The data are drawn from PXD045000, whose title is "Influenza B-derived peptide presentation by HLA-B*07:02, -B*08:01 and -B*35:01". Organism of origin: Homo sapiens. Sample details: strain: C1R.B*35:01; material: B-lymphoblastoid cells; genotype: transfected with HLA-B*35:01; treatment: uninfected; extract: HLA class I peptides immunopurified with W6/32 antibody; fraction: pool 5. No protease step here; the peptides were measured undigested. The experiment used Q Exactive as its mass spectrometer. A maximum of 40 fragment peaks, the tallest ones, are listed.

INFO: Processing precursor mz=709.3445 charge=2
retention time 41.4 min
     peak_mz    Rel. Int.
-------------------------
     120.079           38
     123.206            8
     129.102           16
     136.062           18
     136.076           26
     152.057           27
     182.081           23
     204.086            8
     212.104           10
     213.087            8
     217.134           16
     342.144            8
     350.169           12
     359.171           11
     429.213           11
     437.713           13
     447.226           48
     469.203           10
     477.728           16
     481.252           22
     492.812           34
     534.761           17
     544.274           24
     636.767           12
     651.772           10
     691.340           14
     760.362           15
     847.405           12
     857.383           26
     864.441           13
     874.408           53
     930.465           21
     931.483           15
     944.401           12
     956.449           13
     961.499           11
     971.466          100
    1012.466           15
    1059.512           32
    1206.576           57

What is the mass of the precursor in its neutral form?
It comes to 1416.674 Da, via (m/z − 1.00728) × 2.

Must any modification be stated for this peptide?
Modifications to report: none.

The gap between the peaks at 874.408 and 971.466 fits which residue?
For a gap of 97.058, the match is proline (P), with residue mass 97.053.

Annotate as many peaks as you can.
971.466	b8
1206.576	y10
874.408	b7
447.226	y4
120.079	immonium F
1059.512	y9
136.076	immonium Y
857.383	b7-17
544.274	y5
182.081	y1
930.465	y8
534.761	b9^2
477.728	b8-17^2
760.362	int. PFETRE
437.713	b7^2
350.169	y3
359.171	b3
429.213	y4-18
212.104	b2
342.144	b3-17

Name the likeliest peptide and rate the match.
NPFETREPPPAY 99%

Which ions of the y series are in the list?
y1, y3, y4, y5, y8, y9 and y10.

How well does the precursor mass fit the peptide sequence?
Since the calculated m/z is 709.3410, the error works out to +5.0 ppm.

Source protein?
Secretory carrier-associated membrane protein 3 (SCAMP3, O14828), residues 42 to 53.

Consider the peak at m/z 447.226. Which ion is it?
The peak at m/z 447.226 comes from y4, that is, the last 4 residues (PPAY), charge 1+.